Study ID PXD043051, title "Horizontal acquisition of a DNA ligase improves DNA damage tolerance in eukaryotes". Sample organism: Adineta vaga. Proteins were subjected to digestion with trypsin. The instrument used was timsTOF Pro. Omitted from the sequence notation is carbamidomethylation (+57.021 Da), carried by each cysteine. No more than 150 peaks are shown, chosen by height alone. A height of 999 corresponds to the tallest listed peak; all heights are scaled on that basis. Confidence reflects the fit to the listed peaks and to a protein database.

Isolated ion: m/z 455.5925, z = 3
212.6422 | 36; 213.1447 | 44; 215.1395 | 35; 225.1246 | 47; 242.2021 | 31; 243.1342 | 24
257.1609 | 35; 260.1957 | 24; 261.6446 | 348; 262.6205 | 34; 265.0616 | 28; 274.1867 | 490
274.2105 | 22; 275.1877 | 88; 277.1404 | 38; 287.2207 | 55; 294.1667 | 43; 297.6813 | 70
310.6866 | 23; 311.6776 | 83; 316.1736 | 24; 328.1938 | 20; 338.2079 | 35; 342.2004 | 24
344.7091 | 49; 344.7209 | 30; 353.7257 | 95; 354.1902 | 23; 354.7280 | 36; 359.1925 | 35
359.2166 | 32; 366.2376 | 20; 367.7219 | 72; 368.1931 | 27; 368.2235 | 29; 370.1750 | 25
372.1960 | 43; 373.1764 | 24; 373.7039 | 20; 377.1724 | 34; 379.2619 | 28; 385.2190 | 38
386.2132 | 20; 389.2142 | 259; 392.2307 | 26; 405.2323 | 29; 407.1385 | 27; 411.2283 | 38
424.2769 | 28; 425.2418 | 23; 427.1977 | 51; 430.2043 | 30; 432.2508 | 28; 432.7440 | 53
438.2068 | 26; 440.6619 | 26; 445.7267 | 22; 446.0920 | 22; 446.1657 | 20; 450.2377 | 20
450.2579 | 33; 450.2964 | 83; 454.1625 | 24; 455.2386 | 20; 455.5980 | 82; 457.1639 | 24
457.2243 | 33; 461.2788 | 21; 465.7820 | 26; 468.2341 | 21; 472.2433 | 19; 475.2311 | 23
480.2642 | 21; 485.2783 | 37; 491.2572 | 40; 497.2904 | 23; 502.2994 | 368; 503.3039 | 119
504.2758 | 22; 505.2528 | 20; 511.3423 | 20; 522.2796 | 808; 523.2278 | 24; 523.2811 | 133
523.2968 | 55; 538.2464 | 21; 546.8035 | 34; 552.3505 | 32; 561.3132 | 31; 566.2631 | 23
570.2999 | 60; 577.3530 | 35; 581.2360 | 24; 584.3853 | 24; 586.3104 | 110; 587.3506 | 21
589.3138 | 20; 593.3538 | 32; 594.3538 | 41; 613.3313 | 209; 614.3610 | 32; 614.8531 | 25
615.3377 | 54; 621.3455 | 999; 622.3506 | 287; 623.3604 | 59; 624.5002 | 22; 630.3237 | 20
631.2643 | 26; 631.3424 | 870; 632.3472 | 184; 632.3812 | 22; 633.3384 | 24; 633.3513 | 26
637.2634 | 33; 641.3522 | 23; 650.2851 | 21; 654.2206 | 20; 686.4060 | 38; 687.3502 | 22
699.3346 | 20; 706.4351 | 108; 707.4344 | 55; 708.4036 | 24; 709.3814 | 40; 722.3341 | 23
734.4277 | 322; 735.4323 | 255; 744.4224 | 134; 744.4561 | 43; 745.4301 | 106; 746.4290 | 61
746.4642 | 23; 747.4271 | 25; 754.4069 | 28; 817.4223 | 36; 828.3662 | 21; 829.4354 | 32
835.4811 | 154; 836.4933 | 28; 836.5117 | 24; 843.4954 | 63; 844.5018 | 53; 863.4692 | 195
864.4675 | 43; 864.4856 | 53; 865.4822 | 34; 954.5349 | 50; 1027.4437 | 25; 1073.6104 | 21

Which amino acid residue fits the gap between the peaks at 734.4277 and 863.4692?
The observed gap, 129.0415, agrees with the residue mass of glutamate (E), 129.0426.

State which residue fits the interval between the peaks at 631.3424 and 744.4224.
The gap is 113.0800, which matches leucine or isoleucine (L/I), residue mass 113.0841.

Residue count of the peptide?
Peptide length = 11 residues.

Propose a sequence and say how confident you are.
HRLDVLELDVR (99%)

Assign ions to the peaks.
215.1395 -> int LE-CO, 225.1246 -> int LE-H2O, 243.1342 -> int LE, 257.1609 -> y2-NH3, 261.6446 -> b4 2+, 274.1867 -> y2, 275.1877 -> y2 13C, 277.1404 -> b2-NH3, 294.1667 -> b2, 316.1736 -> y5 2+, 342.2004 -> int VLE, 367.7219 -> b6 2+, 368.2235 -> b6 2+ 13C, 379.2619 -> a3, 385.2190 -> int RLD, 389.2142 -> y3, 480.2642 -> b8-NH3 2+, 485.2783 -> y4-NH3, 502.2994 -> y4, 503.3039 -> y4 13C, 504.2758 -> b4-H2O, 505.2528 -> b4-NH3, 522.2796 -> b4, 523.2811 -> b4 13C, 593.3538 -> a5, 613.3313 -> y5-H2O, 614.3610 -> y10 2+, 621.3455 -> b5, 622.3506 -> b5 13C, 631.3424 -> y5, 632.3472 -> y5 13C, 633.3513 -> y5 13C2, 706.4351 -> a6, 707.4344 -> a6 13C, 734.4277 -> b6, 735.4323 -> b6 13C, 744.4224 -> y6, 745.4301 -> y6 13C, 746.4290 -> y6 13C2, 747.4271 -> y6 13C3, 835.4811 -> a7, 843.4954 -> y7, 844.5018 -> y7 13C, 863.4692 -> b7, 864.4675 -> b7 13C

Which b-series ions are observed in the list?
b2, b4, b5, b6 and b7.